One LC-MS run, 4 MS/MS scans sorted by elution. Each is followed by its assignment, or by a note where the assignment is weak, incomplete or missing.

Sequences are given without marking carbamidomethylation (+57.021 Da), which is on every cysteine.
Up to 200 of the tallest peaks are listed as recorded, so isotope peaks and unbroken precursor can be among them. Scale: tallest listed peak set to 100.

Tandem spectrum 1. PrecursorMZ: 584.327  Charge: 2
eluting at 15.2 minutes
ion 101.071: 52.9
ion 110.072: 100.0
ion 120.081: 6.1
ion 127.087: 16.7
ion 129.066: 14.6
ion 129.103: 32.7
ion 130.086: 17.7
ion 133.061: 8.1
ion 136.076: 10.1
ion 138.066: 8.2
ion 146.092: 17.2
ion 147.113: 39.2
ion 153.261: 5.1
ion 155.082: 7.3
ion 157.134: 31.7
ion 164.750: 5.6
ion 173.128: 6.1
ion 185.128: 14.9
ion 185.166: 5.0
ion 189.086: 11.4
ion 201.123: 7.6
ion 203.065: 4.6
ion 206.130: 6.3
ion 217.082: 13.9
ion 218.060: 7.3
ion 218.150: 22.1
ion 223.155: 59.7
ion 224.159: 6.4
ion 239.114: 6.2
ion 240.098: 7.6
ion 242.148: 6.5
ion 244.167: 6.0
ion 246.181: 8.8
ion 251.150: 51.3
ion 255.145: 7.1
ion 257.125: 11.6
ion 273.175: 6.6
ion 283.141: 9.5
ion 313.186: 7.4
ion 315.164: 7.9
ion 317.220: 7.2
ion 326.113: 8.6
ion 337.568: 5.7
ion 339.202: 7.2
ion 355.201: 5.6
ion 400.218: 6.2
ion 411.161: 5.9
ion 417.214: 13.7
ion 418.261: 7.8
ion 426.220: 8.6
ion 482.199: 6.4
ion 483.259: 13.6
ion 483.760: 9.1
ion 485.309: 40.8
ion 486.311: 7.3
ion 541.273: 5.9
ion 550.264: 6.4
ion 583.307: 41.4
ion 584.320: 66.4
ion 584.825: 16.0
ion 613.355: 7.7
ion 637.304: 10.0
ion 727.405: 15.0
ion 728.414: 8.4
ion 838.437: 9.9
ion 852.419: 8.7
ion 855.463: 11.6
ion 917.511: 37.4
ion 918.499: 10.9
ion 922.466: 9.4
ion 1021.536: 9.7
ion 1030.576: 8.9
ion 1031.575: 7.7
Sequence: HLGNGASITAVK - 99%
Annotation: 147.11 y1, 246.18 y2, 317.22 y3, 418.26 y4, 917.51 y10, 1030.58 y11, 251.15 b2, 550.26 b6, 637.30 b7, 426.22 b9²⁺, 922.47 b10, 1021.54 b11, 129.10 y1-H2O, 130.09 y1-NH3, 417.21 b9-H2O²⁺, 223.16 a2, 101.07 GA-CO internal, 129.07 GA internal, 173.13 SI-CO internal, 201.12 SI internal, 110.07 immonium H, 224.16 a2+i, 1031.58 y11+i

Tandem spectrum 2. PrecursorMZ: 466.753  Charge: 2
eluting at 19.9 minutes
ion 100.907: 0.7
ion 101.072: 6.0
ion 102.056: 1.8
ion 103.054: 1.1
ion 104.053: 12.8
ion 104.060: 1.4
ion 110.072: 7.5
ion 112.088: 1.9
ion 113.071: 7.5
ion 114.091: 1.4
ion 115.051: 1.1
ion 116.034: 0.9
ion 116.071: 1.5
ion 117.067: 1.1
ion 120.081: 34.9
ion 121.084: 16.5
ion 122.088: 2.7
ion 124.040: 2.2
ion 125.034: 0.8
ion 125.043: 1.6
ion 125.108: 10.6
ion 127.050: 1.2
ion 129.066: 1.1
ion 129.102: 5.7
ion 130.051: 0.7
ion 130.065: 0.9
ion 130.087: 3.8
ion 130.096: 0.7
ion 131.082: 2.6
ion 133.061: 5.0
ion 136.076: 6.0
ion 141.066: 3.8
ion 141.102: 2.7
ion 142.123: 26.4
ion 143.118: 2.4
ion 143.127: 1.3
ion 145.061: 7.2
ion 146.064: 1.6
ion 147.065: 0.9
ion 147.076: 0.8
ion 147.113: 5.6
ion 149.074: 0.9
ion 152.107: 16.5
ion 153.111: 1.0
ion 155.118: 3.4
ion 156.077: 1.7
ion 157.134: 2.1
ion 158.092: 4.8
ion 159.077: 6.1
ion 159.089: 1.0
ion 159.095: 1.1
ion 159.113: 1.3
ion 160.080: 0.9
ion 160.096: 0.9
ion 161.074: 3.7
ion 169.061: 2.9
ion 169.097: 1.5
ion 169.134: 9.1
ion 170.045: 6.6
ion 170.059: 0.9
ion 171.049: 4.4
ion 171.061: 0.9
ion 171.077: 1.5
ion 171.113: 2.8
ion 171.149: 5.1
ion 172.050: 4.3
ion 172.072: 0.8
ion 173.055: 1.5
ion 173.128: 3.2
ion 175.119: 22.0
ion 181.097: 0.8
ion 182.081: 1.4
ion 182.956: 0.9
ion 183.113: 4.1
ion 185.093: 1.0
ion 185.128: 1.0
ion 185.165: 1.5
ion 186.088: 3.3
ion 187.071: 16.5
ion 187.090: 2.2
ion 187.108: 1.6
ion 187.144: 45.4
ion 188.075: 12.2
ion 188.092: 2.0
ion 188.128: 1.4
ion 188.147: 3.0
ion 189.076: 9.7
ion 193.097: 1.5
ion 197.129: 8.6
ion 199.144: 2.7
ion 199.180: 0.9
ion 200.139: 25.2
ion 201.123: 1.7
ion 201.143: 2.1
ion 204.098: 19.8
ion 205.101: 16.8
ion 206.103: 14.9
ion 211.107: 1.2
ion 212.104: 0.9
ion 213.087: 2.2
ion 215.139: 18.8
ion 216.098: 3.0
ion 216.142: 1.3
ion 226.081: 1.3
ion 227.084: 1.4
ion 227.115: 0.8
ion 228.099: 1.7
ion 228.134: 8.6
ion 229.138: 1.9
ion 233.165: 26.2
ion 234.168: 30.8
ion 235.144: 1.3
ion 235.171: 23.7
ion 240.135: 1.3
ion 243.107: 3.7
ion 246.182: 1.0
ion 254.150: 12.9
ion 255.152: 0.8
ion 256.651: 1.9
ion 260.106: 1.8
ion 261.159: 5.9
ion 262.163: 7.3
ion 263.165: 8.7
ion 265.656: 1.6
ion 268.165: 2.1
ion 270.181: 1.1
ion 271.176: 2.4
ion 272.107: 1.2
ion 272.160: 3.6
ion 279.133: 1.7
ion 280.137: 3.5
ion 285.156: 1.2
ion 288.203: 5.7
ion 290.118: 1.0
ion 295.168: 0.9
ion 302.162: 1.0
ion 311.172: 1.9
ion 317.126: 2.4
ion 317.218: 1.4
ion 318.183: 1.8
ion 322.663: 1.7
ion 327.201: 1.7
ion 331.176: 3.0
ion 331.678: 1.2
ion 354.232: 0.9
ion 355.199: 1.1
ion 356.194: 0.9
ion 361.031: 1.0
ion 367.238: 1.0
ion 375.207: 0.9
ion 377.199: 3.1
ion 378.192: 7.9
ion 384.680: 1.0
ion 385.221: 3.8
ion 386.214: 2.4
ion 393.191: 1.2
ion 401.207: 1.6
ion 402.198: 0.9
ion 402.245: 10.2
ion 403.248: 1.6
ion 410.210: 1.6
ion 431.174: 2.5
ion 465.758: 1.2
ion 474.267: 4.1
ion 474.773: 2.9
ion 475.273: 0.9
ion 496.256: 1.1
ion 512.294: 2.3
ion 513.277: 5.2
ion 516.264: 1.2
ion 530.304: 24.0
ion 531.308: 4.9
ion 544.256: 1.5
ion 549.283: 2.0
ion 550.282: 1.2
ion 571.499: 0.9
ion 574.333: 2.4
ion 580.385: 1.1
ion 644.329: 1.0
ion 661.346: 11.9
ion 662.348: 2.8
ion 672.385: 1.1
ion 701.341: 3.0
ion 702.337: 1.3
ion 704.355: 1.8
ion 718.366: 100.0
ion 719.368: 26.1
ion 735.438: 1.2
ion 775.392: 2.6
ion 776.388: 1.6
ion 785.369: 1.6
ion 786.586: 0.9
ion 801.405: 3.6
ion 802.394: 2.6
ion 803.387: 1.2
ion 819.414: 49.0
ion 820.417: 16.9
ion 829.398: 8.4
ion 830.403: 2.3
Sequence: LTGMQNIR - 99%
Annotation: 175.12 y1, 288.20 y2, 402.25 y3, 530.30 y4, 265.66 y4²⁺, 661.35 y5, 331.18 y5²⁺, 718.37 y6, 819.41 y7, 410.21 y7²⁺, 215.14 b2, 272.16 b3, 158.09 y1-NH3, 271.18 y2-NH3, 385.22 y3-NH3, 512.29 y4-H2O, 513.28 y4-NH3, 322.66 y5-NH3²⁺, 701.34 y6-NH3, 801.41 y7-H2O, 802.39 y7-NH3, 401.21 y7-H2O²⁺, 197.13 b2-H2O, 254.15 b3-H2O, 187.14 a2, 131.08 TG-CO internal, 141.07 TG-H2O internal, 159.08 TG internal, 200.14 NI-CO internal, 228.13 NI internal, 243.11 QN internal, 260.11 MQ internal, 272.11 TGM-H2O internal, 290.12 TGM internal, 317.13 GMQ internal, 356.19 QNI internal, 101.07 immonium Q, 104.05 immonium M, 112.09 immonium R-NH3, 159.10 y1-NH3+i, 201.14 NI-CO internal+i, 216.14 b2+i, 229.14 NI internal+i, 255.15 b3-H2O+i, 331.68 y5²⁺+i, 403.25 y3+i, 531.31 y4+i, 662.35 y5+i, 719.37 y6+i, 820.42 y7+i

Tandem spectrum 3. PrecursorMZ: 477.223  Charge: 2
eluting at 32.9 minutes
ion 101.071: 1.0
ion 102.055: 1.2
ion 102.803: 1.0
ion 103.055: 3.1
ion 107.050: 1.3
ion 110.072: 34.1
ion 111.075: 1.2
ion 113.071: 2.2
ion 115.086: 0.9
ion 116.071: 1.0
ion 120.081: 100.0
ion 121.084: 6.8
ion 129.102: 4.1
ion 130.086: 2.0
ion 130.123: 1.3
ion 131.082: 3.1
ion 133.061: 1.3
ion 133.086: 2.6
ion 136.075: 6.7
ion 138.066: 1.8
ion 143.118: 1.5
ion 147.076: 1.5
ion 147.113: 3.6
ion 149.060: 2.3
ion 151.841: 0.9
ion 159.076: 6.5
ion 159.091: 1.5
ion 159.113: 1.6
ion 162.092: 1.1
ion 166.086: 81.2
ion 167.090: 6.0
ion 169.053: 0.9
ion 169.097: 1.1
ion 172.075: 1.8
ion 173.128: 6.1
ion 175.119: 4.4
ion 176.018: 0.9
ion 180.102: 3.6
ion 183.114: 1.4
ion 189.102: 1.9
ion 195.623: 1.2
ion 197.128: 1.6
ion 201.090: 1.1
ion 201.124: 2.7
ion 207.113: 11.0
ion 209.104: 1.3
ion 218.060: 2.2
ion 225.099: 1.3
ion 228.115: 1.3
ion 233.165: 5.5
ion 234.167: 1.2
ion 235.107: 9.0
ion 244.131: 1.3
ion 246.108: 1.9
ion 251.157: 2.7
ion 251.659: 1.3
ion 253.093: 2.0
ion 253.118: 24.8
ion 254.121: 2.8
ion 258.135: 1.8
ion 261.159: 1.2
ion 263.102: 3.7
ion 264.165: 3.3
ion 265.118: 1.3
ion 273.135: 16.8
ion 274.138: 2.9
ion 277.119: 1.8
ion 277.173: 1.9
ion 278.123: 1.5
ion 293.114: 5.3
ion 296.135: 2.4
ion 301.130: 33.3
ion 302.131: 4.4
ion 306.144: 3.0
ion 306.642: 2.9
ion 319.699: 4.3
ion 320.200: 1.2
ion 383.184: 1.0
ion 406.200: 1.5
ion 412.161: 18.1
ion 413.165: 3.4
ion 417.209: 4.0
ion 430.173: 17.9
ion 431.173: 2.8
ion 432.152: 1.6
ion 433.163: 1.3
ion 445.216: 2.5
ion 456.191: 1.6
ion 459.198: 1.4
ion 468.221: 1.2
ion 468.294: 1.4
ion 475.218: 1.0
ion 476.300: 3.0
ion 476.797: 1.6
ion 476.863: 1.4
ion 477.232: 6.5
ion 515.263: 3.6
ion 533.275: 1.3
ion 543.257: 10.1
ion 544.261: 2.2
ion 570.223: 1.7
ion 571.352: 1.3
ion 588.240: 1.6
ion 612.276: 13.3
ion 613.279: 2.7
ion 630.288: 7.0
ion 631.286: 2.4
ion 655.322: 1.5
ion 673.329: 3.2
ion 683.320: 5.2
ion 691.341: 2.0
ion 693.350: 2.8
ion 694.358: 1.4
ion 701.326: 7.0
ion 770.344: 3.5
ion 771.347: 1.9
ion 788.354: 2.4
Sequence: HYEISASF - 99%
Annotation: 166.09 y1, 253.12 y2, 301.13 b2, 430.17 b3, 543.26 b4, 630.29 b5, 701.33 b6, 788.35 b7, 235.11 y2-H2O, 306.14 y3-H2O, 412.16 b3-H2O, 612.28 b5-H2O, 306.64 b5-H2O²⁺, 683.32 b6-H2O, 770.34 b7-H2O, 273.14 a2, 515.26 a4, 673.33 a6, 468.22 precursor-H2O²⁺, 131.08 SA-CO internal, 159.08 SA internal, 173.13 IS-CO internal, 183.11 IS-H2O internal, 201.12 IS internal, 246.11 SAS internal, 265.12 YE-CO internal, 293.11 YE internal, 406.20 YEI internal, 102.06 immonium E, 110.07 immonium H, 120.08 immonium F, 136.08 immonium Y, 111.08 immonium H+i, 121.08 immonium F+i, 167.09 y1+i, 254.12 y2+i, 274.14 a2+i, 302.13 b2+i, 413.17 b3-H2O+i, 431.17 b3+i, 544.26 b4+i, 613.28 b5-H2O+i, 631.29 b5+i, 771.35 b7-H2O+i

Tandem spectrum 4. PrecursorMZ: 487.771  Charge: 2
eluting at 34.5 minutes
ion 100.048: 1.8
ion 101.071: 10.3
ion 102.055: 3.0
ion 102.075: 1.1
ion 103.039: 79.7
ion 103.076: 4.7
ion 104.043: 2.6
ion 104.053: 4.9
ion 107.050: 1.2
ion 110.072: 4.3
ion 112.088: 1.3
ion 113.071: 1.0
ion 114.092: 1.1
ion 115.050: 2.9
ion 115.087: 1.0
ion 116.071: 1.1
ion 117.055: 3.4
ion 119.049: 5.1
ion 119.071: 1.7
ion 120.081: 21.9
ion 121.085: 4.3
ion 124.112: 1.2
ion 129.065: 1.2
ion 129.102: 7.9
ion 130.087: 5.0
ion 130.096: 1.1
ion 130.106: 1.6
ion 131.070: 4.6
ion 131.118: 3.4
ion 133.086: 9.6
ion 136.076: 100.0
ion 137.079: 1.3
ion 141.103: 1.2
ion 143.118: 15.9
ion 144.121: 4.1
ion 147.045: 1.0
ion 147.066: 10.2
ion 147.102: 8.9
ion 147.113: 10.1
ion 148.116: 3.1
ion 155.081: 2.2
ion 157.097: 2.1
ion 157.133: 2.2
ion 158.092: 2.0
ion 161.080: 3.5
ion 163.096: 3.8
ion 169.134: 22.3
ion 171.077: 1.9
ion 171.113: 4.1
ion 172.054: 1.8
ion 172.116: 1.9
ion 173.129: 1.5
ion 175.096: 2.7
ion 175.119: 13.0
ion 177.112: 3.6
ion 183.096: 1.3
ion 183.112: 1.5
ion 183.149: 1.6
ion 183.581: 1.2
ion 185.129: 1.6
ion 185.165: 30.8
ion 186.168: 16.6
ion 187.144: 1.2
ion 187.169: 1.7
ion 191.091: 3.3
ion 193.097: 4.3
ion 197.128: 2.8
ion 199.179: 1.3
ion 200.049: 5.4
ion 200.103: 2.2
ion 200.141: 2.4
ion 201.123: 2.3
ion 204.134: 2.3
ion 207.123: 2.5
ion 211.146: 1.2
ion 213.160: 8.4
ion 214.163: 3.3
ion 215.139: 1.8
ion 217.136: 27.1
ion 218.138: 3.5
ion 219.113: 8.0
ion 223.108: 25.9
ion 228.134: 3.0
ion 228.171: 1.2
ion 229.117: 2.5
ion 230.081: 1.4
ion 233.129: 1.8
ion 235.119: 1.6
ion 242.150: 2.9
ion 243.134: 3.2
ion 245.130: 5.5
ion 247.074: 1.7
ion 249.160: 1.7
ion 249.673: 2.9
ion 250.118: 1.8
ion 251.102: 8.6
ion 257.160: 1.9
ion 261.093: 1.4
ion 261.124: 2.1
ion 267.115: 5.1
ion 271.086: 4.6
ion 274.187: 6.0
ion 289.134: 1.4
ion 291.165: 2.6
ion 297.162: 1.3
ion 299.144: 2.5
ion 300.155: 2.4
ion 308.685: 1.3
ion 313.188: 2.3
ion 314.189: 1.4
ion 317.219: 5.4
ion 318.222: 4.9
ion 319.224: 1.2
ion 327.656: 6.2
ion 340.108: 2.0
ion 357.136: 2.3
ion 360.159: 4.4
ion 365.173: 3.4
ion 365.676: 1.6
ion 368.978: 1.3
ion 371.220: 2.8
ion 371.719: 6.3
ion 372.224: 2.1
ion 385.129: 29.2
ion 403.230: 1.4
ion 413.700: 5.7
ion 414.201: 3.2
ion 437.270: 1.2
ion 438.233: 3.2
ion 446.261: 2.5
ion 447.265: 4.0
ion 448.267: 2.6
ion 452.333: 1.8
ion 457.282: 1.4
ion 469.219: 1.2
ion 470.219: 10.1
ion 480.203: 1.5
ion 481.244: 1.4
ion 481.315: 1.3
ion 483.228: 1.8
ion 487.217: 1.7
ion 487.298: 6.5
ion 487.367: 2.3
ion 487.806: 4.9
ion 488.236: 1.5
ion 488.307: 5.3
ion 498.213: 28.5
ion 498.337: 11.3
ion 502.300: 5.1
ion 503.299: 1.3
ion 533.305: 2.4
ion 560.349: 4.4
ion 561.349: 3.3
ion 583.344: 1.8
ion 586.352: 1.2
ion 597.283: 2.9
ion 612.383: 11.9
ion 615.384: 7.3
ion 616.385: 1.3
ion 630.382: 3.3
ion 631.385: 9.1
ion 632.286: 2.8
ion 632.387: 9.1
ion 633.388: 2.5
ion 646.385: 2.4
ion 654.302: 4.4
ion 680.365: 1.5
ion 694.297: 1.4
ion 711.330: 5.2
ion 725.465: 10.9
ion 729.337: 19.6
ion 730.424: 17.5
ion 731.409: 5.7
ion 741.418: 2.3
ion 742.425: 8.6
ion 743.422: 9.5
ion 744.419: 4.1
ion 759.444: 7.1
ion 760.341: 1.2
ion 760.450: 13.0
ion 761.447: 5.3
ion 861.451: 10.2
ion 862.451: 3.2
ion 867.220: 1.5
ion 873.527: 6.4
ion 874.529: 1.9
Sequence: IMDIVEVR - 80% or other - 20%
Annotation: 175.12 y1, 274.19 y2, 403.23 y3, 502.30 y4, 615.38 y5, 861.45 y7, 245.13 b2, 360.16 b3, 158.09 y1-NH3, 257.16 y2-NH3, 217.14 a2, 102.06 immonium E, 104.05 immonium M, 112.09 immonium R-NH3, 218.14 a2+i, 503.30 y4+i, 616.39 y5+i, 862.45 y7+i

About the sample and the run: Digestion protease: trypsin. Recorded with HCD fragmentation (instrument: Q Exactive HF).